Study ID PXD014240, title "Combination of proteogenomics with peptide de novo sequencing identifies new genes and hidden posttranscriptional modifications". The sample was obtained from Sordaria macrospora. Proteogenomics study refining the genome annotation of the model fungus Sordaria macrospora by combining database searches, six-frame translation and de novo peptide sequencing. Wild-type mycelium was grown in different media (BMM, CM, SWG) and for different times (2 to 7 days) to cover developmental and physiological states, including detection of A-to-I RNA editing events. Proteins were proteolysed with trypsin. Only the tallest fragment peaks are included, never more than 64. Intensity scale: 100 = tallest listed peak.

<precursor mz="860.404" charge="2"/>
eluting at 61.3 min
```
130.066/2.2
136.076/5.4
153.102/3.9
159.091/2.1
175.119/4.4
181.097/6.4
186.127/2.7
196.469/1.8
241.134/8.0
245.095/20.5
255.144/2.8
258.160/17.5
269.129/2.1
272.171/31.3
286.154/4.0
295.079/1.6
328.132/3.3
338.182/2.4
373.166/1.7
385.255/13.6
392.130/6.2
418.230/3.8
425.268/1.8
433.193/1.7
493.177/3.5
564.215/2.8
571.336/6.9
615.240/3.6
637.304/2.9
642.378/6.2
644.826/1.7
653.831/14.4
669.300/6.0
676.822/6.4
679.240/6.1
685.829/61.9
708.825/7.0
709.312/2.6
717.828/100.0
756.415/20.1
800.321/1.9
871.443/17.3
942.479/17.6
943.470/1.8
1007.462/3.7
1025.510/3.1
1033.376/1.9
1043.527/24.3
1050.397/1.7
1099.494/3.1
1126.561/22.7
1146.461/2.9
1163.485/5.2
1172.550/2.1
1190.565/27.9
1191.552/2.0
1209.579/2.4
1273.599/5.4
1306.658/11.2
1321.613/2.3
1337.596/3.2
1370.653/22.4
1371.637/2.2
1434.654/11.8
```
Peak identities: y1 175.119, y2 272.171, y3 385.255, y4 571.336, y5 642.378, y6 756.415, y7 871.443, y8 942.479, y9 1043.527, y10 1190.565, y11 1337.596, y11^2+ 669.300, y12 1434.654, y12^2+ 717.828, b2 286.154, y2-17 255.144, y9-18 1025.510, y10-64 1126.561, y10-18 1172.550, y11-64 1273.599, y11-64^2+ 637.304, y12-64 1370.653, y12-64^2+ 685.829, y12-18^2+ 708.825, y12-17^2+ 709.312, a2 258.160, internal-PM(ox) 245.095, internal-M(ox)M(ox) 295.079, internal-PM(ox)M(ox) 392.130, internal-PM(ox)M(ox)T 493.177, internal-PM(ox)M(ox)TA 564.215, internal-PM(ox)M(ox)TAD 679.240, Imm-W 159.091
Top candidate: WVPM(ox)M(ox)TADNAWLPR
Posterior probability: 99%
PTMs: oxidation on M4 and oxidation on M5; Molecular formula: C77H114N20O21S2; Explained intensity: 81%; Source protein: Elongation factor 3 (SMACR_03040, A0A8S8ZNZ7); Organism: Sordaria macrospora; Precursor neutral mass: 1718.793 Da; Order not shown by the fragments: W1-V2